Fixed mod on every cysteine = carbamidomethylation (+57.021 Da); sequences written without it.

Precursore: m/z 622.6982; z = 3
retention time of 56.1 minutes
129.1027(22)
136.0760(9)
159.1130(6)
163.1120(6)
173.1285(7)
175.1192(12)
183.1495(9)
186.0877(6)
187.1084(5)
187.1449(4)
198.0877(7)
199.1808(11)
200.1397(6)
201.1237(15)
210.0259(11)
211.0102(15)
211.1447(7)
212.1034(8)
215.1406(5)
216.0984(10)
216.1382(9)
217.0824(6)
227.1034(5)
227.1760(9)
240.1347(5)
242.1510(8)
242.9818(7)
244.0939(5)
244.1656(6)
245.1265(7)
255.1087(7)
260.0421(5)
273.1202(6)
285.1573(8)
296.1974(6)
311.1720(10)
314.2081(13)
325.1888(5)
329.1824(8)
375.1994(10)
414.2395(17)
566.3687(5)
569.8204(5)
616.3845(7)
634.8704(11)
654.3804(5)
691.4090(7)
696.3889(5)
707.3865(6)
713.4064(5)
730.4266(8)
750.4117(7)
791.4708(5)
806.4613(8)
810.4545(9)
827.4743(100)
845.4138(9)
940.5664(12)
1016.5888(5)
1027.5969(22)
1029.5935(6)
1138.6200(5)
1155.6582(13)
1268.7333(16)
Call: VGQSLLLQSLPNLKAER
Estimated confidence: secure
Modifications: none
Monoisotopic mass: 1865.0734 Da
Mass error: -0.4 ppm
Share of listed intensity explained: 72%
Backbone bonds with an ion: 11 of 16
Observed mass: 1865.073 Da
Matched peaks:
| m/z | ion |
|---|---|
| 175.1192 | y(1) |
| 375.1994 | y(3) |
| 616.3845 | y(5) |
| 730.4266 | y(6) |
| 827.4743 | y(7) |
| 414.2395 | y(7)++ |
| 940.5664 | y(8) |
| 1027.5969 | y(9) |
| 1155.6582 | y(10) |
| 1268.7333 | y(11) |
| 634.8704 | y(11)++ |
| 691.4090 | y(12)++ |
| 791.4708 | y(14)++ |
| 285.1573 | b(3) |
| 713.4064 | y(6)-NH3 |
| 810.4545 | y(7)-NH3 |
| 1138.6200 | y(10)-NH3 |
| 569.8204 | y(10)-NH3++ |
| 129.1027 | a(2) |
| 173.1285 | internal-SL-CO |
| 183.1495 | internal-LP-CO |
| 186.0877 | internal-GQ |
| 198.0877 | internal-QS-H2O |
| 199.1808 | internal-LL-CO |
| 200.1397 | internal-KA |
| 201.1237 | internal-SL |
| 211.1447 | internal-LP |
| 212.1034 | internal-PN |
| 216.0984 | internal-QS |
| 227.1760 | internal-LL |
| 242.1510 | internal-LQ |
| 255.1087 | internal-GQS-H2O |
| 273.1202 | internal-GQS |
| 296.1974 | internal-SLL-H2O |
| 311.1720 | internal-QSL-H2O |
| 314.2081 | internal-SLL |
| 325.1888 | internal-LPN |
| 329.1824 | internal-QSL |

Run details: The digestion used trypsin. For these measurements the instrument was Q Exactive HF and fragmentation was done by HCD.